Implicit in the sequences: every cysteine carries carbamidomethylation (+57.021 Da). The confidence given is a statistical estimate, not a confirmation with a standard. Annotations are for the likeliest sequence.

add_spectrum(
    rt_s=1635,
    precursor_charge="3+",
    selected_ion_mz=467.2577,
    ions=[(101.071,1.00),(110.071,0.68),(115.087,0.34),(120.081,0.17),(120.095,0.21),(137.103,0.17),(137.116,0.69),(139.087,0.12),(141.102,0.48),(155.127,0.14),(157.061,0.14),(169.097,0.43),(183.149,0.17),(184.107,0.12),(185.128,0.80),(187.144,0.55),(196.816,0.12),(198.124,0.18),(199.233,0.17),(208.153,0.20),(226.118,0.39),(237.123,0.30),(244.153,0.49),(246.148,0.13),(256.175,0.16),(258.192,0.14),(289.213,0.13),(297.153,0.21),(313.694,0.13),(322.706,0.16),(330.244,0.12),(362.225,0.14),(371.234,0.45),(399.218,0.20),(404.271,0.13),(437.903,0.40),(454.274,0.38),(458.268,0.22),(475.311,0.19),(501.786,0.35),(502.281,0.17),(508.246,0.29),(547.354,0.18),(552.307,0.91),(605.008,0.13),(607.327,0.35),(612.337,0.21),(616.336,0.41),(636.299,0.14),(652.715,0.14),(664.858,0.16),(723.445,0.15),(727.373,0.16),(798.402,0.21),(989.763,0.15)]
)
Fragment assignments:
* 185.128 = y1
* 547.354 = y4
* 322.706 = y5^2
* 371.234 = y6^2
* 458.268 = y8^2
* 501.786 = y9^2
* 552.307 = y10^2
* 616.336 = y11^2
* 664.858 = y12^2
* 169.097 = b2
* 297.153 = b3
* 607.327 = y11-H2O^2
* 141.102 = a2
* 101.071 = imm. Q
First choice: APQTSSSPPPVR[Label:13C(6)15N(4)]R[Label:13C(6)15N(4)] [very high]
Modified residues: a heavy SILAC label on R12 and a heavy SILAC label on R13
Precursor mass error: +2.2 ppm
Intensity explained: 40%
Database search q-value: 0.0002
Protein's organism: Homo sapiens
Residues whose order the peaks leave open: P10-R12

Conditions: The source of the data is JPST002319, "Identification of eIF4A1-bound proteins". The sample was obtained from Homo sapiens. Sample conditions: strain: HEK293; material: cells; extract: streptavidin pulldown; silac mix: light naive cells vs heavy SBP-tagged eIF4A1-expressing cells. Proteolysis: trypsin. Data acquired on Q Exactive.